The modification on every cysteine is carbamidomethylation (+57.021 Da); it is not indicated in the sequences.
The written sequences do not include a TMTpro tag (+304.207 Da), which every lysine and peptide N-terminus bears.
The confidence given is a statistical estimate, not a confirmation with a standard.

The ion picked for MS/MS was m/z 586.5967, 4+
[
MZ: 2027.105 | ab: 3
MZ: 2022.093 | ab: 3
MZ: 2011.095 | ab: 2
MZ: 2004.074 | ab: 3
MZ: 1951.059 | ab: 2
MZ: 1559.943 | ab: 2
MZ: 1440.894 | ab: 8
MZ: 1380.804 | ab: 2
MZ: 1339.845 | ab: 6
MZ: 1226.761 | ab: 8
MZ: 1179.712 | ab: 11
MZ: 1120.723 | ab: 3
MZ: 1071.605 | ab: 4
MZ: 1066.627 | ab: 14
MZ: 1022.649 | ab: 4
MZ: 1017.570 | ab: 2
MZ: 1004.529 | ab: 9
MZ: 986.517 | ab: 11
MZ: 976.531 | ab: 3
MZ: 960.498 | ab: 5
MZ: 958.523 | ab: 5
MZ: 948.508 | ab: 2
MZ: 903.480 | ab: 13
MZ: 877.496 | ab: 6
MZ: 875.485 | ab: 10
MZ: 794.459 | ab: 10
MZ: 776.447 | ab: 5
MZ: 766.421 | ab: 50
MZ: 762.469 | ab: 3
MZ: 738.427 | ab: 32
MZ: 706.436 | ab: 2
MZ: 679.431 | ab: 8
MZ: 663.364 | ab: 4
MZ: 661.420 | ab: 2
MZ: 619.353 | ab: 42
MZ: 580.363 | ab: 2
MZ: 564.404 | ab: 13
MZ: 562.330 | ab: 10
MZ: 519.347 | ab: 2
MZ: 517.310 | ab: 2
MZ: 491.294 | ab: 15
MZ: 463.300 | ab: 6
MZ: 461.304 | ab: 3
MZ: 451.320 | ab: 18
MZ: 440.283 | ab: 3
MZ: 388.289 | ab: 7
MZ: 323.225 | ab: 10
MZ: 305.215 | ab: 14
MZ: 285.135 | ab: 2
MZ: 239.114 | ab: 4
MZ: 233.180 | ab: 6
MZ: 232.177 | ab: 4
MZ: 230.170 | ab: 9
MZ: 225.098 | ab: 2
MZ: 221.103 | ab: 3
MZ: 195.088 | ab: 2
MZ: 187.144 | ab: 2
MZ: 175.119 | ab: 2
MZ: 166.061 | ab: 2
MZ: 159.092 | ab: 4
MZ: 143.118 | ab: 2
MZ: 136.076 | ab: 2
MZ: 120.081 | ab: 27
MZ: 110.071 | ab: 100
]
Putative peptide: WAGFHTIKDDLK, near certain, 99%
Mods: only the fixed ones
Explained intensity: 77%
Bond coverage: 11 of 11
Protein: Splicing factor, arginine/serine-rich 14 (Predicted) (Sugp2, A6KA71)
Position in protein: 325-336
Taxon: Rattus norvegicus
Measured neutral mass: 2342.358 Da
Matched peaks: [(110.071, "immonium H"), (120.081, "immonium F"), (159.092, "immonium W"), (221.103, "int. HT-H2O"), (239.114, "int. HT"), (285.135, "int. FH"), (305.215, "tag ion"), (451.320, "y1"), (463.300, "a1"), (491.294, "b1"), (517.310, "b8³⁺"), (562.330, "b2"), (564.404, "y2"), (619.353, "b3"), (661.420, "y3-H2O"), (663.364, "int. KDD"), (679.431, "y3"), (738.427, "a4"), (762.469, "int. TIKD"), (766.421, "b4"), (776.447, "y4-H2O"), (794.459, "y4"), (875.485, "a5"), (903.480, "b5"), (976.531, "a6"), (986.517, "b6-H2O"), (1004.529, "b6"), (1226.761, "y5"), (1339.845, "y6"), (1440.894, "y7"), (1559.943, "y8-H2O")]

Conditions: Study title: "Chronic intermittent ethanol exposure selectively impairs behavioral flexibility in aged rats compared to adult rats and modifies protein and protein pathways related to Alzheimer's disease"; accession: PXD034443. The sample was taken from Rattus norvegicus. Sample details: material: hippocampus; time: aged (70 weeks old at start); tmt mix: ethanol gavage and water gavage rats; fraction: 5. The digesting enzyme was trypsin. Instrument for these spectra: Q Exactive HF.